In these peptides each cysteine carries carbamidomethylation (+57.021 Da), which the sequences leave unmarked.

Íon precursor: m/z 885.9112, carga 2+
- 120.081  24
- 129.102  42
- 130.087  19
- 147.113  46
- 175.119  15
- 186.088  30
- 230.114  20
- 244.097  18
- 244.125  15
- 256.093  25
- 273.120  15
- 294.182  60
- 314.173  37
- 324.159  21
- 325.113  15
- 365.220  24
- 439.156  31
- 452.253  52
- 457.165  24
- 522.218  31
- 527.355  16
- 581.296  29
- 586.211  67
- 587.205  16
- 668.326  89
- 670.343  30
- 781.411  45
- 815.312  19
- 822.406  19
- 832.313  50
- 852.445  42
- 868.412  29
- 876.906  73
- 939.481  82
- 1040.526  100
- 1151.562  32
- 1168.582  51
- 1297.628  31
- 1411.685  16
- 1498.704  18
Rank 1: QGSSNEQTSALSESAFK
Probability correct: 99%
Precursor error: +0.6 ppm
Matched intensity: 76%
Bond coverage: 15 of 16
Observed mass: 1769.808 Da
Marked peaks: 120.081 = imm(F) | 129.102 = y_1-H2O | 130.087 = y_1-NH3 | 147.113 = y_1 | 186.088 = b_2 | 230.114 = int(QT) | 256.093 = b_3-NH3 | 273.120 = b_3 | 294.182 = y_2 | 365.220 = y_3 | 452.253 = y_4 | 457.165 = b_5-NH3 | 581.296 = y_5 | 586.211 = b_6-NH3 | 668.326 = y_6 | 781.411 = y_7 | 815.312 = b_8-NH3 | 852.445 = y_8 | 876.906 = parent-H2O^2+ | 939.481 = y_9 | 1040.526 = y_10 | 1151.562 = y_11-NH3 | 1168.582 = y_11 | 1297.628 = y_12 | 1411.685 = y_13 | 1498.704 = y_14

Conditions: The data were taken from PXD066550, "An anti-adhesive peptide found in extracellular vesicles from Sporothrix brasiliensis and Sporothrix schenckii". Sampled organism(s): Sporothrix sp. Extracellular vesicles were isolated from two sporotrichosis agents, Sporothrix brasiliensis and Sporothrix schenckii, grown on solid medium, and their protein cargo was characterised by label-free proteomics to find shared and species-specific components. Three biological replicates per species were run, mostly in technical duplicate. The peptides result from digestion with trypsin. Fragmentation was carried out by HCD, with Orbitrap Exploris 480 as the instrument.